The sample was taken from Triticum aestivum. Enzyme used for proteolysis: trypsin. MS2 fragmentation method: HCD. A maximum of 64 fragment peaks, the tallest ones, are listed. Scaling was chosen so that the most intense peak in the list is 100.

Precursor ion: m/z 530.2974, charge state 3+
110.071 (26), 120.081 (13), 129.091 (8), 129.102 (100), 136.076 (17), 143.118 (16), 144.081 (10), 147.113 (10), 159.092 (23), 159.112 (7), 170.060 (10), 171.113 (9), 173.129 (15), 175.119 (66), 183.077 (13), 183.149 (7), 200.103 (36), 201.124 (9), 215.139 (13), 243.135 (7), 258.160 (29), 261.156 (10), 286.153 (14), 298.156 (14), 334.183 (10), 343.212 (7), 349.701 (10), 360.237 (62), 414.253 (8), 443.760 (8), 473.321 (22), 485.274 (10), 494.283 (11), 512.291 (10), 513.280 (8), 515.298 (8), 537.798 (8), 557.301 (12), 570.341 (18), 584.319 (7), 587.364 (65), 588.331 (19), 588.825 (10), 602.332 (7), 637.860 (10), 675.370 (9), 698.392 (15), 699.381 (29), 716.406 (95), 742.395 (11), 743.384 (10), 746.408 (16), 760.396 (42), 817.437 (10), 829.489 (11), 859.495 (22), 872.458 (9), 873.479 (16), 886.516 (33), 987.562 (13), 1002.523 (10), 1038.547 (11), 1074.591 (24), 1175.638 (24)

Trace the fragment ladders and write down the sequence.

Converting the precursor at m/z 530.2974 (3+) to neutral mass gives 1587.870 Da.

Reading from the C-terminal end, the y series starts at water plus a proton (19.018):
y1 175.119: +156.101 = R
y3 360.237: +185.118 = maybe G + K; order not shown
y4 473.321: +113.084 = L/I
y5 587.364: +114.043 = N
y6 716.406: +129.042 = E
y7 829.489: +113.083 = L/I
y8 886.516: +57.027 = G
y9 987.562: +101.046 = T
y10 1074.591: +87.029 = S
y11 1175.638: +101.047 = T
Spacing between the final y ion and MH+: 413.24 = a stretch that the mass alone does not identify

Here is the b series, read from the N-terminus and starting from a proton (1.007):
b? 414.253: +413.246 = a stretch that the mass alone does not identify
b? 515.298: +101.045 = T
b? 602.332: +87.034 = S
b? 760.396: +158.064 = maybe A + S, or G + T; order not shown
b? 873.479: +113.083 = L/I
b? 1002.523: +129.044 = E

So far the sequence reads {413.246}TSTGLENL{185.118}R, with masses in place of the unread parts. L stands for leucine or isoleucine, which have the same mass.

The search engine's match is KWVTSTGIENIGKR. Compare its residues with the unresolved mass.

Gap 413.246 -> KWV (413.243)
Gap 185.118 -> GK (185.116)
Calculated mass 1587.873 Da; observed 1587.870 Da.

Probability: 99%
Peak annotations: 175.119 [y1+]; 360.237 [y3+]; 473.321 [y4+]; 587.364 [y5+]; 716.406 [y6+]; 829.489 [y7+]; 886.516 [y8+]; 443.760 [y8++]; 987.562 [y9+]; 494.283 [y9++]; 1074.591 [y10+]; 537.798 [y10++]; 1175.638 [y11+]; 588.331 [y11++]; 637.860 [y12++]; 414.253 [b3+]; 515.298 [b4+]; 602.332 [b5+]; 760.396 [b7+]; 873.479 [b8+]; 1002.523 [b9+]; 343.212 [y3-NH3+]; 570.341 [y5-NH3+]; 698.392 [y6-H2O+]; 699.381 [y6-NH3+]; 349.701 [y6-H2O++]; 485.274 [y9-H2O++]; 298.156 [b2-NH3+]; 584.319 [b5-H2O+]; 742.395 [b7-H2O+]; 743.384 [b7-NH3+]; 143.118 [int(GI-CO)]; 171.113 [int(GI)]; 173.129 [int(VT-CO)]; 201.124 [int(VT)]; 215.139 [int(IE-CO)]; 243.135 [int(IE)]; 159.092 [immonium W]